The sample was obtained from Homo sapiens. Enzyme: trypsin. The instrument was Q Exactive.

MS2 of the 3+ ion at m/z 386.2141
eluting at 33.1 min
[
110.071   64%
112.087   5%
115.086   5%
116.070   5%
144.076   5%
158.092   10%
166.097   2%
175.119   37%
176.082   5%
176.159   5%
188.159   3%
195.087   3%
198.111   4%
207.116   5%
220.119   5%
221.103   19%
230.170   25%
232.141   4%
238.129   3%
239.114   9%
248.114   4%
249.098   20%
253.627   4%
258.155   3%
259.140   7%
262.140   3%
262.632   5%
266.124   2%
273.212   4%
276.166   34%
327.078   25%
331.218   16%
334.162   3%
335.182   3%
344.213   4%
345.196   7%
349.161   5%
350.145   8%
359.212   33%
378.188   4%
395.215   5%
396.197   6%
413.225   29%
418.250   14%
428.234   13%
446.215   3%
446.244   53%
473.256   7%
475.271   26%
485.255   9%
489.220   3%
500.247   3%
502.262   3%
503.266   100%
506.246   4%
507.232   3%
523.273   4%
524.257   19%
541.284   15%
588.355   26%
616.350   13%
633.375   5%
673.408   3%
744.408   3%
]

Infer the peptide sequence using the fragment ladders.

The precursor has m/z 386.2141 and charge 3+, which gives a neutral mass of 1155.620 Da.

Here is the y series, read from the C-terminus and starting from water plus a proton (19.018):
y1 175.119: +156.101 = R
y2 276.166: +101.047 = T
y3 413.225: +137.059 = H
y4 541.284: +128.059 = Q
Beyond the last y ion, up to the whole peptide (MH+): 615.34 = an open gap

Start at 1.007 (a proton) and follow the b series from the N-terminus:
b1 359.212: +358.205 = E with the terminal +229.16
b2 446.244: +87.032 = S
b3 503.266: +57.022 = G
b4 616.350: +113.084 = L/I
b5 744.408: +128.058 = Q
Gap between the last b ion and the whole peptide (MH+, less water): 394.21 = an open gap

The sequence assigned to this spectrum is [TMT6plex]-ESGLQHTR, and its computed mass is 1155.620 Da. The steps do not tell L from I, so the letters chosen there are not shown by the ladders.

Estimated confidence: 0.99
Peak labels: 503.266 (b3), 110.071 (imm. H), 446.244 (b2), 175.119 (y1), 276.166 (y2), 359.212 (b1), 413.225 (y3), 588.355 (a4), 475.271 (a3), 230.170 (intact tag), 524.257 (y4-NH3), 221.103 (internal-HT-H2O), 331.218 (a1), 541.284 (y4), 418.250 (a2), 616.350 (b4), 428.234 (b2-H2O), 158.092 (y1-NH3), 485.255 (b3-H2O), 239.114 (internal-HT), 259.140 (y2-NH3), 396.197 (y3-NH3), 207.116 (y3 2+), 262.632 (y4-NH3 2+), 112.087 (imm. R-NH3), 395.215 (y3-H2O), 523.273 (y4-H2O), 198.111 (y3-H2O 2+), 262.140 (y4-H2O 2+), 238.129 (internal-QH-CO), 258.155 (y2-H2O), 744.408 (b5), 266.124 (internal-QH)